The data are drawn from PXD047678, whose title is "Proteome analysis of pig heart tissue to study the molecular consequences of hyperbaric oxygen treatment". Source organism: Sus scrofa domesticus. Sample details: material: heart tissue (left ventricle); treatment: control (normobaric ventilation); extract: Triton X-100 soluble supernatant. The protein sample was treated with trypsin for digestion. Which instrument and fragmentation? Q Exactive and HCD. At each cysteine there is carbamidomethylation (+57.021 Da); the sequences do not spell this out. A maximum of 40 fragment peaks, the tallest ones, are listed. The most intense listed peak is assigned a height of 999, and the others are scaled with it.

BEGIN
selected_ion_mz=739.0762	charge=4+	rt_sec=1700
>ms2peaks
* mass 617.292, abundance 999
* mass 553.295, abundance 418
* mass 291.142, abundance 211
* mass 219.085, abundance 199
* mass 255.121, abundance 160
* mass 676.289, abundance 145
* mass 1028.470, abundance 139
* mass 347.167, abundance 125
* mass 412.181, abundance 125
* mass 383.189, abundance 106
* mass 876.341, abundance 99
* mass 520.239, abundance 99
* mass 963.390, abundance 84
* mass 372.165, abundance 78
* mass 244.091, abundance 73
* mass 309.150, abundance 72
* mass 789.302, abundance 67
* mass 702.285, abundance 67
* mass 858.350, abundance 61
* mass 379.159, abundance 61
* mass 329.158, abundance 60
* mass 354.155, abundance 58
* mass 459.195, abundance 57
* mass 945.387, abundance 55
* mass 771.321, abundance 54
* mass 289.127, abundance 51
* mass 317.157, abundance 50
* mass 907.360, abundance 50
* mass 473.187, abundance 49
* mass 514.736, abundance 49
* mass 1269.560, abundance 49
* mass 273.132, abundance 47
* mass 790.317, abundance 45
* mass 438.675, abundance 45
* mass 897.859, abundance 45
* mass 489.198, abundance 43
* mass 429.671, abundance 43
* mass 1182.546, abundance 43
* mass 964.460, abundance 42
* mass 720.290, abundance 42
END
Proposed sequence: SFHSSSSSSSSSSSSASHTLPAQDPPM[Oxidation]EK 60%
Identified fragments: 520.24 -> y4, 617.29 -> y5, 309.15 -> y5++, 1028.47 -> y9, 514.74 -> y9++, 372.17 -> b3, 459.20 -> b4, 720.29 -> b7, 553.30 -> y5-CH4SO, 354.16 -> b3-H2O, 702.29 -> b7-H2O, 876.34 -> b9-H2O, 438.68 -> b9-H2O++, 897.86 -> b19-H2O++, 244.09 -> int QD, 412.18 -> int PAQD